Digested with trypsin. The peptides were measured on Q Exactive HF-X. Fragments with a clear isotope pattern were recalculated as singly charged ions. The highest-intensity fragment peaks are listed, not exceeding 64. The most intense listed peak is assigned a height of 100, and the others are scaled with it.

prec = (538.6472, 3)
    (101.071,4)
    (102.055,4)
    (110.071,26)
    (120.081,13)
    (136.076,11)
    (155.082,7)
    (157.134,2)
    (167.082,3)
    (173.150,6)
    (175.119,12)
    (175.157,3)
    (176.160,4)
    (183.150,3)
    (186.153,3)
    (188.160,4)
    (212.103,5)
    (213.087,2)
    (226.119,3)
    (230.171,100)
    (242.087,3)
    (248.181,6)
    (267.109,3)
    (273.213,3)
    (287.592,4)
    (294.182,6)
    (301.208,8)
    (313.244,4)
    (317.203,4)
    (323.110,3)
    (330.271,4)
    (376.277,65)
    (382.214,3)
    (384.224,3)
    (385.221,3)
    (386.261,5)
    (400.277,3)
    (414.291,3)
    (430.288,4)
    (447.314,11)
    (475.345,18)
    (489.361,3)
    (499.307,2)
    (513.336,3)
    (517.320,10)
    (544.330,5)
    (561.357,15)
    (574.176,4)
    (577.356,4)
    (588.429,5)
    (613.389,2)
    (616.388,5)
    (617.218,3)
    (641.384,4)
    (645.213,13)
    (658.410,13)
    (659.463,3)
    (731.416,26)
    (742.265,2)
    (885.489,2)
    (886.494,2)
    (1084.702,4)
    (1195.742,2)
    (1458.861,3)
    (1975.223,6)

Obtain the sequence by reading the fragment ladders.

The uncharged mass of the precursor at m/z 538.6472 (3+) is 1612.920 Da.

y ladder as read from the C-terminus, with water plus a proton (19.018) as the base:
y1 376.277: +357.259 = K(+229.16)
y2 447.314: +71.037 = A
y3 561.357: +114.043 = N
y4 658.410: +97.053 = P
The last y ion falls 955.52 short of MH+, which corresponds to residues not identified by this step

Reading from the N-terminal end, the b series starts at a proton (1.007):
b1 317.203: +316.196 = S with the terminal +229.16
b2 430.288: +113.085 = L/I
b3 517.320: +87.032 = S
b4 616.388: +99.068 = V
b5 731.416: +115.028 = D
b7 885.489: +154.073 = a gap, perhaps G + P

Given the precursor mass, the b ion at 885.489 and the y ion at 658.410 break bonds that are 71.04 apart: A

Together the steps give (tmt)-SLSVD(154.073 Da)APNAK(tmt), with each open stretch written as its mass. L stands for leucine or isoleucine, which have the same mass.

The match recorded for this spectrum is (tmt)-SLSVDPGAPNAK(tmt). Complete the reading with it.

154.073: PG, 154.074 by calculation
Calculated mass 1612.919 Da; observed 1612.920 Da.

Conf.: 99%
Fragment annotation: 226.119 -> PGA internal, 230.171 -> cleaved tag, 317.203 -> b(1), 376.277 -> y(1), 385.221 -> y(6)-NH3^2+, 430.288 -> b(2), 447.314 -> y(2), 499.307 -> b(3)-H2O, 517.320 -> b(3), 544.330 -> y(3)-NH3, 561.357 -> y(3), 616.388 -> b(4), 641.384 -> y(4)-NH3, 658.410 -> y(4), 731.416 -> b(5), 885.489 -> b(7), 886.494 -> b(7) isotope